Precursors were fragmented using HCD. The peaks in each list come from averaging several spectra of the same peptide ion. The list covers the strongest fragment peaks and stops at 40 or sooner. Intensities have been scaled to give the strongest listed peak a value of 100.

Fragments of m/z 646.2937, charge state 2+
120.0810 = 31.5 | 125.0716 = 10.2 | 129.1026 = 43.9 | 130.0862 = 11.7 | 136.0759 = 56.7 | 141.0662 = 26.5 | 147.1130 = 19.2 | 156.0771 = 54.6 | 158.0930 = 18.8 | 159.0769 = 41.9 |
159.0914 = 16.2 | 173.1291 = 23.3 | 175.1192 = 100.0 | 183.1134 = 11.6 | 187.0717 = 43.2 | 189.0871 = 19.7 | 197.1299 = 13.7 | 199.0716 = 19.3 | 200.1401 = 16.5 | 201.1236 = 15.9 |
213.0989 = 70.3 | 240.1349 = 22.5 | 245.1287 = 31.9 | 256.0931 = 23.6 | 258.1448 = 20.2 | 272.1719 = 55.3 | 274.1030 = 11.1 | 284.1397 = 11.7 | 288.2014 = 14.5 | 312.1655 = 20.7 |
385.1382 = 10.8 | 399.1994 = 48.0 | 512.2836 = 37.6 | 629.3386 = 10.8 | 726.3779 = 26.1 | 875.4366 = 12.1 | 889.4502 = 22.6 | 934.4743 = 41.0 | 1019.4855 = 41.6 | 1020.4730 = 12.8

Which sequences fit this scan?
GESEYDVLSVGH
Match probability: 0.99

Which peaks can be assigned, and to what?
136.0759 Imm-Y
156.0771 y1
159.0769 a2
173.1291 LS-CO internal
183.1134 LS-H2O internal
187.0717 b2
201.1236 LS internal
213.0989 y2
256.0931 b3-H2O
274.1030 b3
312.1655 y3
385.1382 b4-H2O
399.1994 y4
512.2836 y5
726.3779 y7
889.4502 y8

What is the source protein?
1-deoxy-D-xylulose-5-phosphate synthase (dxs, P77488), residues 111 to 122.

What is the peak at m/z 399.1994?
m/z 399.1994 is labelled y4, which refers to the last 4 residues (SVGH), charge 1+.